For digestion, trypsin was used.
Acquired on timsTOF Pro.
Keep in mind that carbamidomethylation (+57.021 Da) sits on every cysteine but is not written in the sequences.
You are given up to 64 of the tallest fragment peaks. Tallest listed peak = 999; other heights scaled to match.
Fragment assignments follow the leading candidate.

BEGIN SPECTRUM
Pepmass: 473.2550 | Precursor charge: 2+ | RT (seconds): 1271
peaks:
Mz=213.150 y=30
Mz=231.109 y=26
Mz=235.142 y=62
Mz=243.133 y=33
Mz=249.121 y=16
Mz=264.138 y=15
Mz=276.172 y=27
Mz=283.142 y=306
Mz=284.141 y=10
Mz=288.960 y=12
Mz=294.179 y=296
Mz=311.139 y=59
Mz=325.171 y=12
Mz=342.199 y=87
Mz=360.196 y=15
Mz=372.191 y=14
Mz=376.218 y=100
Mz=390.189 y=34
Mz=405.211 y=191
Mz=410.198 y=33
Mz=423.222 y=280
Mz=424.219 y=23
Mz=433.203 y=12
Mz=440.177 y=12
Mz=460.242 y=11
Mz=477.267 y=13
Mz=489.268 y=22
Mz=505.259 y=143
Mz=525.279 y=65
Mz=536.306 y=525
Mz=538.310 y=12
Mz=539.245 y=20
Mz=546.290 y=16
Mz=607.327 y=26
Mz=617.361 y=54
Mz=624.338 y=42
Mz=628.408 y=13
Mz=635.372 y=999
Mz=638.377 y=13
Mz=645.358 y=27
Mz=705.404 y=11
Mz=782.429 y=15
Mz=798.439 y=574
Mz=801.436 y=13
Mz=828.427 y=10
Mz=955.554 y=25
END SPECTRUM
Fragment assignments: 635.372 -> y5, 798.439 -> y6, 536.306 -> y4, 283.142 -> a2, 294.179 -> y2, 423.222 -> y3, 405.211 -> y3-H2O, 342.199 -> int VIE, 311.139 -> b2, 617.361 -> y5-H2O, 243.133 -> int IE, 276.172 -> y2-H2O, 489.268 -> int VIEF
Proposed sequence: FYVIEFK 99%
Mods: none | Formula: C49H68N8O11 | Monoisotopic mass: 944.5008 Da | Error: -5.6 ppm | Intensity explained: 79% | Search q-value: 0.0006 | Specificity: one end was not made by the enzyme | Order not shown by the fragments: F6-K7